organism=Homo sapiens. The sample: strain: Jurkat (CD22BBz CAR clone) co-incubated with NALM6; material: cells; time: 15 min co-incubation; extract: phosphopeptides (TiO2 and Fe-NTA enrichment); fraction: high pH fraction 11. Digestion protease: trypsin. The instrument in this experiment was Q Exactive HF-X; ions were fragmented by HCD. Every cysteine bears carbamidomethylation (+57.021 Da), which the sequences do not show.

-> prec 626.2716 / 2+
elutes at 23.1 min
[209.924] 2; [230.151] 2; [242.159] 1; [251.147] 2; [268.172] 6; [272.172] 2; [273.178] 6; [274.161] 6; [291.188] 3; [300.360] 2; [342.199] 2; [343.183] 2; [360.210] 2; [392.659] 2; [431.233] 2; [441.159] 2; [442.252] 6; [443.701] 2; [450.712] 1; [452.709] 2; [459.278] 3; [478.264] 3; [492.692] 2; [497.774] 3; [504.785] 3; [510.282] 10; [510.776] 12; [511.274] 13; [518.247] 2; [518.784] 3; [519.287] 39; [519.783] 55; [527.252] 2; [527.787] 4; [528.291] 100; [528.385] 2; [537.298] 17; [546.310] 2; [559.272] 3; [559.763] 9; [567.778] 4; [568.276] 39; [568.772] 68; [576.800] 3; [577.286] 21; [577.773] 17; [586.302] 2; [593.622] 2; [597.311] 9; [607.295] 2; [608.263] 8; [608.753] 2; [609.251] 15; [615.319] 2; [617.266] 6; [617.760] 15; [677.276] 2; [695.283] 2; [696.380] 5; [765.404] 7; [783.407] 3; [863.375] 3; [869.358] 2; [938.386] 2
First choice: QR(+6.02)S(+79.97)VS(+79.97)PYSR(+6.02) - 99%
PTMs: a heavy SILAC label on R2, phosphorylation on S3, phosphorylation on S5 and a heavy SILAC label on R9; Error: +3.0 ppm; Intensity explained: 36%; Bonds covered: 5 of 8; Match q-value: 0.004; Observed mass: 1250.529 Da; Residues whose order the peaks leave open: Q1-R2, S3-V4, S8-R9
Peak identities:
[209.924] 2 = unassigned; [230.151] 2 = unassigned; [242.159] 1 = unassigned; [251.147] 2 = y2-NH3; [268.172] 6 = y2; [272.172] 2 = unassigned; [273.178] 6 = b2-H2O; [274.161] 6 = b2-NH3; [291.188] 3 = b2; [300.360] 2 = unassigned; [342.199] 2 = unassigned; [343.183] 2 = unassigned; [360.210] 2 = b3-H3PO4; [392.659] 2 = unassigned; [431.233] 2 = y3; [441.159] 2 = b3-NH3; [442.252] 6 = unassigned; [443.701] 2 = b7-H3PO4++; [450.712] 1 = unassigned; [452.709] 2 = unassigned; [459.278] 3 = b4-H3PO4; [478.264] 3 = unassigned; [492.692] 2 = b7++; [497.774] 3 = unassigned; [504.785] 3 = unassigned; [510.282] 10 = y4-H2O; [510.776] 12 = unassigned; [511.274] 13 = unassigned; [518.247] 2 = unassigned; [518.784] 3 = unassigned; [519.287] 39 = unassigned; [519.783] 55 = unassigned; [527.252] 2 = unassigned; [527.787] 4 = unassigned; [528.291] 100 = y4; [528.385] 2 = unassigned; [537.298] 17 = unassigned; [546.310] 2 = unassigned; [559.272] 3 = unassigned; [559.763] 9 = unassigned; [567.778] 4 = unassigned; [568.276] 39 = unassigned; [568.772] 68 = unassigned; [576.800] 3 = unassigned; [577.286] 21 = precursor-H3PO4++; [577.773] 17 = unassigned; [586.302] 2 = unassigned; [593.622] 2 = unassigned; [597.311] 9 = y5-H3PO4; [607.295] 2 = unassigned; [608.263] 8 = unassigned; [608.753] 2 = unassigned; [609.251] 15 = unassigned; [615.319] 2 = unassigned; [617.266] 6 = precursor-H2O++; [617.760] 15 = precursor-NH3++; [677.276] 2 = y5-H2O; [695.283] 2 = y5; [696.380] 5 = y6-H3PO4; [765.404] 7 = unassigned; [783.407] 3 = unassigned; [863.375] 3 = y7-H3PO4; [869.358] 2 = unassigned; [938.386] 2 = unassigned